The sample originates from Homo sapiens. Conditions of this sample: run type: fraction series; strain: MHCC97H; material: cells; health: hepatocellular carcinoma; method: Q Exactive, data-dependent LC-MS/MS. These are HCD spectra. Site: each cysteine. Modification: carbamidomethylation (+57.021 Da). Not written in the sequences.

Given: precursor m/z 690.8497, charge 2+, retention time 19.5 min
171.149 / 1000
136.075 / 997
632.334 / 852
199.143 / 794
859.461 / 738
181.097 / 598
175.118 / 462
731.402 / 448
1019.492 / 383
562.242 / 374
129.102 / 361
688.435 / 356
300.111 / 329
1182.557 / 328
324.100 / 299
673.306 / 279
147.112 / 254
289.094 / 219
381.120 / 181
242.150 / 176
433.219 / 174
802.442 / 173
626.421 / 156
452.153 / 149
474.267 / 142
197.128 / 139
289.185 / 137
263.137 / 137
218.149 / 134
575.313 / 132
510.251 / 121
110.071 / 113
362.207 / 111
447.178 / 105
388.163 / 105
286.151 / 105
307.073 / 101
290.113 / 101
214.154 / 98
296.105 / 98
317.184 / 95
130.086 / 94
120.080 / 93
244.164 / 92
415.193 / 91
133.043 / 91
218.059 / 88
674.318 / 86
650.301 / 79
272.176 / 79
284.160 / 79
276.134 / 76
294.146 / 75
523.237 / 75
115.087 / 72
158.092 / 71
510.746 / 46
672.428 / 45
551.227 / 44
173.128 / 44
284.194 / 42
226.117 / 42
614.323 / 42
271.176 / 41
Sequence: VVYCGAVGTGQAAK
Match confidence: 99%
Modified residues: only the fixed ones
Calculated mass: 1379.6867 Da
Precursor error: -1.4 ppm
Intensity explained: 63%
Cleavages seen: 11 of 13
Source protein: 3-hydroxyisobutyrate dehydrogenase, mitochondrial (HIBADH, P31937)
Taxon: Homo sapiens
Measured neutral mass: 1379.685 Da
Annotated peaks: 147.11 y1 | 218.15 y2 | 289.19 y3 | 474.27 y5 | 575.31 y6 | 632.33 y7 | 731.40 y8 | 802.44 y9 | 859.46 y10 | 1019.49 y11 | 510.25 y11^2+ | 1182.56 y12 | 199.14 b2 | 362.21 b3 | 650.30 b6 | 129.10 y1-18 | 130.09 y1-17 | 271.18 y3-18 | 614.32 y7-18 | 171.15 a2 | 218.06 CG internal | 263.14 VY internal | 289.09 CGA internal | 296.11 YC-28 internal | 324.10 YC internal | 381.12 YCG internal | 388.16 CGAV internal | 133.04 imm C(cam) | 136.08 imm Y